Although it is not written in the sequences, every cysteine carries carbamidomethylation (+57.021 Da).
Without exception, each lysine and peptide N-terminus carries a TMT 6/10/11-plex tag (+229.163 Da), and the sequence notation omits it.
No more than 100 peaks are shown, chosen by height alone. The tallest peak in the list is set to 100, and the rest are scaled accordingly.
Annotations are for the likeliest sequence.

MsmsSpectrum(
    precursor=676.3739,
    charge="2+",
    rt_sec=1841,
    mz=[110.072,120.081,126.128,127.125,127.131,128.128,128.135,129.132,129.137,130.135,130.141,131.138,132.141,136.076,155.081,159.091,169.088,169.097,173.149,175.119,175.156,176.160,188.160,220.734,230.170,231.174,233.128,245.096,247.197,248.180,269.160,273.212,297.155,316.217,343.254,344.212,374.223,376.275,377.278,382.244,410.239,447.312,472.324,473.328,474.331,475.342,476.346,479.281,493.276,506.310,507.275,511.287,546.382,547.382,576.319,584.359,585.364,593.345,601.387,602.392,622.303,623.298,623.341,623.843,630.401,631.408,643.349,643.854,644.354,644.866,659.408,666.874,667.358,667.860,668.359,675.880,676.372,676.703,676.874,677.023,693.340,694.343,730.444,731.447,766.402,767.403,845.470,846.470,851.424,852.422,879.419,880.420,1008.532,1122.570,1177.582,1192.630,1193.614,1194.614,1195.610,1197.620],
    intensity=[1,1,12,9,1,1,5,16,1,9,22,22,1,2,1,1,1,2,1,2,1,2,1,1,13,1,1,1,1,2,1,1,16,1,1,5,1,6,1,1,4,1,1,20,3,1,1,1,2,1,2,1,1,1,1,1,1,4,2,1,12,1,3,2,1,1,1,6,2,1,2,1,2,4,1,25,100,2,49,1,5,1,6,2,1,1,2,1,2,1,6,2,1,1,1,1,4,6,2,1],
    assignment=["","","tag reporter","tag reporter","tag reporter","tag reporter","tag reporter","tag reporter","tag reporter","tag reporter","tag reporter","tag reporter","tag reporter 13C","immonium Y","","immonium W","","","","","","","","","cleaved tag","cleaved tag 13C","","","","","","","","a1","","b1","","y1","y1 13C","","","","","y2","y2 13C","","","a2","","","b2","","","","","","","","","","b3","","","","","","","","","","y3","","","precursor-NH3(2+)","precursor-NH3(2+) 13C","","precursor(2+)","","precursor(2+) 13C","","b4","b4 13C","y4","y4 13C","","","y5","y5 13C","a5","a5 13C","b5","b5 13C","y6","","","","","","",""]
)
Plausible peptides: {"NYDAWPK": "very high, 99%"}
Mods: only the fixed ones; Theoretical neutral mass: 1350.7338 Da; Precursor neutral mass: 1350.733 Da

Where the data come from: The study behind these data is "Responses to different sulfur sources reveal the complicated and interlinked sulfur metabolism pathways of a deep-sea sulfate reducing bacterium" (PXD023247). Species sampled: Oceanidesulfovibrio marinus. Experimental condition: run type: fraction series; strain: CS1; material: cells. The enzyme used for digestion was trypsin. Recorded with HCD fragmentation (instrument: Q Exactive Plus).